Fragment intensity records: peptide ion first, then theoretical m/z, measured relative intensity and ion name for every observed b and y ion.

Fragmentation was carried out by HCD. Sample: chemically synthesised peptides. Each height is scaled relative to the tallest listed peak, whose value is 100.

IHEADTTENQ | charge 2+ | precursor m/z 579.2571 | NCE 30
147.076	100	y1
251.150	40	b2
261.119	86	y2
380.193	39	b3
384.680	4	b7 2+
390.162	6	y3
449.201	7	b8 2+
451.230	18	b4
491.210	6	y4
566.257	42	b5
667.305	48	b6
768.352	43	b7
897.395	87	b8
1011.438	51	b9

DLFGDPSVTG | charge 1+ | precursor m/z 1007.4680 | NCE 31
177.087	11	y2
229.118	33	b2
276.155	10	y3
376.187	14	b3
433.208	9	b4
460.240	100	y5
548.235	19	b5
732.320	9	b7
831.388	11	b8

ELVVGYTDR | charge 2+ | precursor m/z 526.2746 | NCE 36
175.119	25	y1
243.134	46	b2
290.146	2	y2
342.202	9	b3
391.194	7	y3
554.257	10	y4
611.278	100	y5
710.347	81	y6
809.415	40	y7

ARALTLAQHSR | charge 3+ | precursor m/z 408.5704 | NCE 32
175.119	25	y1
200.109	24	y3 2+
228.146	6	b2
257.161	7	b5 2+
262.151	42	y2
264.138	3	y4 2+
299.183	9	b3
299.656	10	y5 2+
313.703	2	b6 2+
356.198	3	y6 2+
399.210	87	y3
406.722	2	y7 2+
412.267	31	b4
513.314	100	b5
527.268	64	y4
598.306	70	y5
626.398	63	b6
697.436	29	b7
711.390	11	y6
812.437	3	y7
825.494	12	b8

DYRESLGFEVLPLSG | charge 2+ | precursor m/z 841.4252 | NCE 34
163.071	13	y2
276.155	12	y3
373.208	100	y4
435.199	4	b3
484.727	4	b8 2+
486.292	14	y5
549.249	12	b9 2+
564.241	3	b4
598.783	5	b10 2+
651.273	4	b5
764.357	8	b6
821.379	14	b7
968.447	17	b8
1097.490	97	b9
1196.558	72	b10
1309.642	94	b11
1519.779	2	b13